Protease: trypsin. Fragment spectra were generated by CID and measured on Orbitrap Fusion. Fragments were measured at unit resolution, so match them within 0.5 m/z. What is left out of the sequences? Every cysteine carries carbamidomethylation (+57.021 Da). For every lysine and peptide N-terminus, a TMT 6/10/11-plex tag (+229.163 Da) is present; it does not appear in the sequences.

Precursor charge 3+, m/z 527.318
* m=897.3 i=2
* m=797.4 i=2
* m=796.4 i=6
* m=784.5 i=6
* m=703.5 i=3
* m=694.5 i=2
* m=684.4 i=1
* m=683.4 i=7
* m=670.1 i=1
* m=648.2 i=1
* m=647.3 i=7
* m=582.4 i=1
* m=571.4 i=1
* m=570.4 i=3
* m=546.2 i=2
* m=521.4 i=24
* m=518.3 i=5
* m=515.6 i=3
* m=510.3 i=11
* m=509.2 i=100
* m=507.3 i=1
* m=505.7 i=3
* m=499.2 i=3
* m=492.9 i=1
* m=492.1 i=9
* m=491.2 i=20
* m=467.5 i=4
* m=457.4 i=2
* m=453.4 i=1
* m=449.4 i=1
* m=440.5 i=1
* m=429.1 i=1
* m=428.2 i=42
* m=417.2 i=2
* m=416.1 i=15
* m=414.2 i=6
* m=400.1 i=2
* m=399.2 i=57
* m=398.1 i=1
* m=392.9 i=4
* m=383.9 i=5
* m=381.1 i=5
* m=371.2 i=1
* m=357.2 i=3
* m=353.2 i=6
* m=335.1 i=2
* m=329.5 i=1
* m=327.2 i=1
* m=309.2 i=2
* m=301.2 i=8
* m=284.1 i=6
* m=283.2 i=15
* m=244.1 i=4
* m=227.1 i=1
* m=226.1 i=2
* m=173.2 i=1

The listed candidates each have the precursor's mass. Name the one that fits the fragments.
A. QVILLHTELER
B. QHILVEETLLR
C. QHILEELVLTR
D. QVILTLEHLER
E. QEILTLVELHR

A

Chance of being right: 99%
What each peak is: {"392.9": "y6²⁺", "399.2": "b5²⁺", "467.5": "b6²⁺", "505.7": "y8²⁺", "509.2": "b7-H2O²⁺ or b7-NH3²⁺", "521.4": "precursor-H2O³⁺", "570.4": "b3", "571.4": "b3 isotope", "647.3": "y5", "648.2": "y5 isotope", "683.4": "b4", "684.4": "b4 isotope", "703.5": "b10²⁺", "784.5": "y6", "796.4": "b5", "797.4": "b5 isotope"}